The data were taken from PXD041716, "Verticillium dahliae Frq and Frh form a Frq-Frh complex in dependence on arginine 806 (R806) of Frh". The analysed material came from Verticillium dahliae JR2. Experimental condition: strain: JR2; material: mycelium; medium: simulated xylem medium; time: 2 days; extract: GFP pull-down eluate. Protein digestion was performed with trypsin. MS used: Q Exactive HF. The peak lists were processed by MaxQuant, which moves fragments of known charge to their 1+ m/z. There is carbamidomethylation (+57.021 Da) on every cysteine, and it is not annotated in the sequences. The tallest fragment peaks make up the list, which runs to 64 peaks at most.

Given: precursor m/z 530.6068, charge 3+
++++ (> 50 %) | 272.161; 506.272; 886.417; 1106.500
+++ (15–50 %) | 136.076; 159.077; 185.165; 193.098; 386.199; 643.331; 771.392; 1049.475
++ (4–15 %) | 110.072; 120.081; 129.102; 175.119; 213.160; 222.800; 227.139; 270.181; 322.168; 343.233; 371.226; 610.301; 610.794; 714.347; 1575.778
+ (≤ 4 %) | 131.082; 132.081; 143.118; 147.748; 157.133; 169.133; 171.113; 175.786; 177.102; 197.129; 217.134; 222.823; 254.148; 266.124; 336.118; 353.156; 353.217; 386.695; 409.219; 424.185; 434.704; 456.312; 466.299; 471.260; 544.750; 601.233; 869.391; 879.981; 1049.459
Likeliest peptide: TGLVLGYN[+0.9840]GAHPFSR
Probability correct: 0.99
Competing matches: none found
Calculated mass: 1588.7998 Da | Intensity explained: 84% | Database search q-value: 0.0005 | Precursor neutral mass: 1588.799 Da | Order taken from the database: T1-G2, G9-A10, F13-S14
Ions assigned: 175.119 y1; 409.219 y3; 506.272 y4; 643.331 y5; 322.168 y5(2+); 771.392 y7; 386.199 y7(2+); 886.417 y8; 1049.475 y9; 1106.500 y10; 610.301 y11(2+); 159.077 b2; 272.161 b3; 371.226 b4; 869.391 y8-17; 434.704 y8-18(2+); 544.750 y10-18(2+); 254.148 b3-18; 353.217 b4-18; 466.299 b5-18; 131.082 a2; 343.233 a4; 143.118 internal GL-28; 171.113 internal GL; 185.165 internal LV-28; 213.160 internal LV; 266.124 internal GAH; 270.181 internal GLV; 336.118 internal GYN[+0.9840]; 110.072 immonium H; 120.081 immonium F; 136.076 immonium Y